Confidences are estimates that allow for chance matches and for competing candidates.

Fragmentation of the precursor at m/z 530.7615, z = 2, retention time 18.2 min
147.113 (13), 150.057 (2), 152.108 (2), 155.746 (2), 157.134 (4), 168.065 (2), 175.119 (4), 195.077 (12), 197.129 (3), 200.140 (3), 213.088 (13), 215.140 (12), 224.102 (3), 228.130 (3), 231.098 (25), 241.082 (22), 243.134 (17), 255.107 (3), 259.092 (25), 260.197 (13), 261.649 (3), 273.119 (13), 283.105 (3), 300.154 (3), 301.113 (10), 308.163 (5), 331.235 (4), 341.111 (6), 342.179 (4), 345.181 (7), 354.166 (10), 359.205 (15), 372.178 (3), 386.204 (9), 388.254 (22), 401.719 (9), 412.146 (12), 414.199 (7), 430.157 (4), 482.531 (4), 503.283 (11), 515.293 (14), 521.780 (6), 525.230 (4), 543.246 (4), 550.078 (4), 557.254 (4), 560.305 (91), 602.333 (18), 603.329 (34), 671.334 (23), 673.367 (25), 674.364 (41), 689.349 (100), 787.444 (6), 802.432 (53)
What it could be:
  EELEGDGAIK - secure, 99%
Chemical formula: C44H73N11O19
Intensity explained: 61%
Bonds covered: 8 of 9
Order not shown by the fragments: none
Fragment assignments: y1 at 147.11 | int(EL-CO) at 215.14 | a2 at 231.10 | b2-H2O at 241.08 | int(EL) at 243.13 | b2 at 259.09 | y2 at 260.20 | int(LEG) at 300.15 | int(GDGA) at 301.11 | y3 at 331.24 | y7++ at 345.18 | b3-H2O at 354.17 | b3 at 372.18 | y4 at 388.25 | y8++ at 401.72 | y5 at 503.28 | y6 at 560.31 | y7-H2O at 671.33 | y7 at 689.35 | y8 at 802.43

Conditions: Sample species: Arabidopsis thaliana. Sample conditions: material: cell suspension culture; extract: GSrhino affinity purification, on-bead digest. Peptides were produced with trypsin as the protease. Tandem mass spectra were obtained on Q Exactive.